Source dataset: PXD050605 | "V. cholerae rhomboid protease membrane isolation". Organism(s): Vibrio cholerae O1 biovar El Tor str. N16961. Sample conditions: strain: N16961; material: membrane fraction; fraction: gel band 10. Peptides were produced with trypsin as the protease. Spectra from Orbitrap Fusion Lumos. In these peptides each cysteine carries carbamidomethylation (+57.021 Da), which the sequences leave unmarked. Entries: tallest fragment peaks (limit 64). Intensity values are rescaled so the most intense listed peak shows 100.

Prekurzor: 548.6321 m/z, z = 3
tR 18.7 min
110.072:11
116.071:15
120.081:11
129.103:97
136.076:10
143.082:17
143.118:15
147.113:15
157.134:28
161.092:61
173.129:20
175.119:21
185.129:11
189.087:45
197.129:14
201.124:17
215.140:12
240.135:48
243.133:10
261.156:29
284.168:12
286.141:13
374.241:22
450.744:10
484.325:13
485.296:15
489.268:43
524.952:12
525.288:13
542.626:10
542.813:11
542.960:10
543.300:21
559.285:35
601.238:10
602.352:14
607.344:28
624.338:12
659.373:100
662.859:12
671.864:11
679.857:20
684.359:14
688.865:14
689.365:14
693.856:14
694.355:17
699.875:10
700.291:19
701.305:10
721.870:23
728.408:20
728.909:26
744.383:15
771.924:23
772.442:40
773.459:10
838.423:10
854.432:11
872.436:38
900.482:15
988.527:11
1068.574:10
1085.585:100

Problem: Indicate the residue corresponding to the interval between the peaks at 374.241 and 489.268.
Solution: gap=115.027; residue=aspartate (D); residue mass=115.027

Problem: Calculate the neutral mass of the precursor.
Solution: In daltons, 1642.874, from (m/z − 1.00728) × 3.

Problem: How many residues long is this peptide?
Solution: A total of 15 residues.

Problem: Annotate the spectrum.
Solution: 129.103 y1-H2O | 147.113 y1 | 161.092 a2 | 173.129 int(SI-CO) | 189.087 b2 | 201.124 int(SI) | 215.140 int(IE-CO) | 243.133 int(IE) | 261.156 y2 | 286.141 int(GID) | 374.241 y3 | 489.268 y4 | 542.626 parent-H2O^3+ | 542.960 parent-NH3^3+ | 543.300 y10^2+ | 602.352 y5 | 607.344 y11^2+ | 659.373 y6 | 662.859 y12-H2O^2+ | 671.864 y12^2+ | 728.408 y13^2+ | 728.909 y13^2+ iso1 | 771.924 y14^2+ | 854.432 b8-H2O | 872.436 b8 | 988.527 y9 | 1085.585 y10

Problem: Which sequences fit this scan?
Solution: TSIEKPSEIGIDLNK, 99%